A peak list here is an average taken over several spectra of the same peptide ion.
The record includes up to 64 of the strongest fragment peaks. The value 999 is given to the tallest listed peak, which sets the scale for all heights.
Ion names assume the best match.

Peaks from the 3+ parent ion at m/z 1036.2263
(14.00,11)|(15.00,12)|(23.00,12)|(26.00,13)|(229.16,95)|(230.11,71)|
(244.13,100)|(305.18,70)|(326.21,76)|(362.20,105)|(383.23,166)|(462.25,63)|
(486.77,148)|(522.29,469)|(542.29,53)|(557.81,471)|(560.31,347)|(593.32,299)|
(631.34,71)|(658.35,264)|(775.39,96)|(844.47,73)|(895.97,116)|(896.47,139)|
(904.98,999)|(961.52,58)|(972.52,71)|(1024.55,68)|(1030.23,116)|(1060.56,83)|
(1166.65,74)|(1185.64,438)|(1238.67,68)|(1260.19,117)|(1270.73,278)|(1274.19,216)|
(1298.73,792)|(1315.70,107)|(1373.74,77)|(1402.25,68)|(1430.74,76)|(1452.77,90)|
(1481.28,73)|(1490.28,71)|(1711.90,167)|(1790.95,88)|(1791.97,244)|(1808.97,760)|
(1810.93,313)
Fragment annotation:
305.18 → y3
362.20 → y4
560.31 → y6
631.34 → y7
775.39 → y9
1315.70 → y14
658.35 → y14++
1430.74 → y15
1711.90 → y18
1808.97 → y19
904.98 → y19++
961.52 → y20++
462.25 → b4
844.47 → b8
972.52 → b9
486.77 → b9++
522.29 → b10++
557.81 → b11++
1185.64 → b12
593.32 → b12++
1298.73 → b13
1791.97 → b18
1060.56 → b21++
1166.65 → b23++
1238.67 → b25++
1274.19 → b26++
1790.95 → y19-H2O
895.97 → y19-H2O++
1270.73 → a13
1030.23 → p-H2O+++
383.23 → PTAI internal
896.47 → y19-H2O++ iso1
Plausible peptides:
#1 GFTRPTAIQAAAIPPALDGRDVLGSAPTGTGK	firm
PTMs: none
Elemental formula: C136H224N40O43
Calculated monoisotopic mass: 3105.6571 Da
Explained intensity: 85%
Bond coverage: 16 of 31
Source protein: ATP-dependent RNA helicase SrmB (srmB, P21507)
Taxon: Escherichia coli
Order not shown by the fragments: G1-R4, P5-I8, P15-L17, G19-D21, V22-L23, G24-S25, P27-T28, T30-K32

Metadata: Sampled organism(s): Escherichia coli. The method of fragmentation was HCD.